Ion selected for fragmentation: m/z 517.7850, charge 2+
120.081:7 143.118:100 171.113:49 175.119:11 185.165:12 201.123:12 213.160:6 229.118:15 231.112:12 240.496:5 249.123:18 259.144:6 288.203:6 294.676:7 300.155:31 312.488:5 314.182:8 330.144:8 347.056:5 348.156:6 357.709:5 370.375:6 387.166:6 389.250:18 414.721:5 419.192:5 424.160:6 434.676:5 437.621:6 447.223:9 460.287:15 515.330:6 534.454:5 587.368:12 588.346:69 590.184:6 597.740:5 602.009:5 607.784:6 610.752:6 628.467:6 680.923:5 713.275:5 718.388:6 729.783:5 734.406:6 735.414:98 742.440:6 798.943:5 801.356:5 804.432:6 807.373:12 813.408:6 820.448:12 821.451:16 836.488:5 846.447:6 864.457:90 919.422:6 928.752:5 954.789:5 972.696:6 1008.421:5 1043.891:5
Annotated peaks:
175.12,y1
288.20,y2
389.25,y3
460.29,y4
588.35,y6
294.68,y6²⁺
735.41,y7
864.46,y8
171.11,b2
300.16,b3
447.22,b4
718.39,y7-NH3
846.45,y8-H2O
143.12,a2
201.12,internal-VE-CO
229.12,internal-VE
330.14,internal-EFA-H2O
348.16,internal-EFA
120.08,imm F
Peptide matches:
#1 AVEFAGATLR (confidence 0.99)
Modifications: none | Formula: C46H75N13O14 | Monoisotopic mass: 1033.5556 Da | Mass error: -0.2 ppm | Cleavages seen: 7 of 9 | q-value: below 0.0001 | Protein's organism: Chlamydomonas reinhardtii | Precursor neutral mass: 1033.555 Da

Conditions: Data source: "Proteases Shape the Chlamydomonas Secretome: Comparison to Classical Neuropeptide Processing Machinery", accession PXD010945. This sample is of Chlamydomonas reinhardtii origin. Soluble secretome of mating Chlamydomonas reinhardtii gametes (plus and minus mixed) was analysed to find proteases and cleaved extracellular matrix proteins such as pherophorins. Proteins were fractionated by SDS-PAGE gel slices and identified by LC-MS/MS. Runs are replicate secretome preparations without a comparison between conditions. Sample conditions: material: soluble secretome of mating gametes; extract: SDS-PAGE gel slice, tryptic digest. Digestion: trypsin. Spectra were acquired on Orbitrap Fusion.